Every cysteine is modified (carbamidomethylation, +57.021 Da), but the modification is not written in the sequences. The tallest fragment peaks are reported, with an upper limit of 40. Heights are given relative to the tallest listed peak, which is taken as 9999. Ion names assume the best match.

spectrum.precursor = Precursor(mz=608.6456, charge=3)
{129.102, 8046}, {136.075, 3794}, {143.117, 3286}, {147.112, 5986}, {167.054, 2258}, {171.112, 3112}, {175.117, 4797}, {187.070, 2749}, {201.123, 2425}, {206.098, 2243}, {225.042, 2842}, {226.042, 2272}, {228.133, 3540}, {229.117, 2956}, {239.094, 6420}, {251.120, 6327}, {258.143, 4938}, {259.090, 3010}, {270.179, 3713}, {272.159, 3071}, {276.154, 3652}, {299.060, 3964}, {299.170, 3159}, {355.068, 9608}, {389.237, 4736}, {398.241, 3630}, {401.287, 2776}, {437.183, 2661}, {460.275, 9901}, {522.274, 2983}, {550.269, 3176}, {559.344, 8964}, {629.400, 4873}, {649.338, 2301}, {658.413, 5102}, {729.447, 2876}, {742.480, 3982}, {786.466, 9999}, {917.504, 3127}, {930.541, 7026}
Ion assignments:
129.10: y1-H2O
143.12: int(GI-CO)
147.11: y1
171.11: int(GI)
201.12: int(VE-CO)
228.13: int(GAV)
229.12: int(VE)
251.12: a2
258.14: y2-H2O
259.09: int(EE)
270.18: int(GIV)
272.16: int(TGI)
276.15: y2
389.24: y3
437.18: b4
460.28: y4
522.27: a5
550.27: b5
559.34: y5
649.34: b6
658.41: y6
729.45: y7
786.47: y8
917.50: y9
Leading candidate: MFTGIVEEMGAVVALEK, probability 0.99
Modifications: none | Formula: C81H134N18O25S2 | Calculated mass: 1822.9209 Da | Bond coverage: 12 of 16 | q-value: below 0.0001 | Measured neutral mass: 1822.915 Da | Residues the ladder does not order: M1-G4

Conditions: Taxonomy: Nitrospira moscoviensis. The digest was prepared with trypsin. Measurements were performed with Q Exactive as the instrument.